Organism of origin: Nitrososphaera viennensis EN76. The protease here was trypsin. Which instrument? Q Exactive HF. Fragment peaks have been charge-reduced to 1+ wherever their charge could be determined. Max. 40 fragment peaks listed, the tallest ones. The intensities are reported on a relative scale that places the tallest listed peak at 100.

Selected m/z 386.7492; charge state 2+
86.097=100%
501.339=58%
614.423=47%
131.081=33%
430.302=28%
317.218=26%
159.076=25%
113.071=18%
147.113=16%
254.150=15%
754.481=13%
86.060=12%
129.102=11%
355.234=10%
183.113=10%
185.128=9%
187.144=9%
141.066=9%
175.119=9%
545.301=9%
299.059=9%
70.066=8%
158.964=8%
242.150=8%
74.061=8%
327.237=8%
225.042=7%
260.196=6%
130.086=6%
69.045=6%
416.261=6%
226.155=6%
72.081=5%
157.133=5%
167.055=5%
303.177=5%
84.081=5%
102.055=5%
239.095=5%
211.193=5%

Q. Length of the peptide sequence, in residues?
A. Number of residues: 8.

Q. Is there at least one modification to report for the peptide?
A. The answer is no.

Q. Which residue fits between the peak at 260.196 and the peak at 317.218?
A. Observed 57.022, residue mass 57.021, matched to glycine (G).

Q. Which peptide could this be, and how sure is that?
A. GTLAIGIK
Probability: 99%
Alternative assignments: n/a

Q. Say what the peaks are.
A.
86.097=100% L/I immonium
501.339=58% y5+
614.423=47% y6+
131.081=33% a2+
430.302=28% y4+
317.218=26% y3+
159.076=25% b2+
113.071=18% ?
147.113=16% y1+
254.150=15% b3-H2O+
754.481=13% ?
86.060=12% ?
129.102=11% y1-H2O+
355.234=10% internal LAIG
183.113=10% ?
185.128=9% internal LA
187.144=9% ?
141.066=9% b2-H2O+
175.119=9% ?
545.301=9% ?
299.059=9% ?
70.066=8% ?
158.964=8% ?
242.150=8% internal AIG
74.061=8% T immonium
327.237=8% ?
225.042=7% ?
260.196=6% y2+
130.086=6% y1-NH3+
69.045=6% ?
416.261=6% ?
226.155=6% ?
72.081=5% ?
157.133=5% internal LA-CO
167.055=5% ?
303.177=5% ?
84.081=5% K-NH3 immonium
102.055=5% ?
239.095=5% ?
211.193=5% ?

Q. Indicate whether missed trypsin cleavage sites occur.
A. No missed cleavages.

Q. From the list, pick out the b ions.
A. b2.

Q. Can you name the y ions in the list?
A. y1, y2, y3, y4, y5 and y6.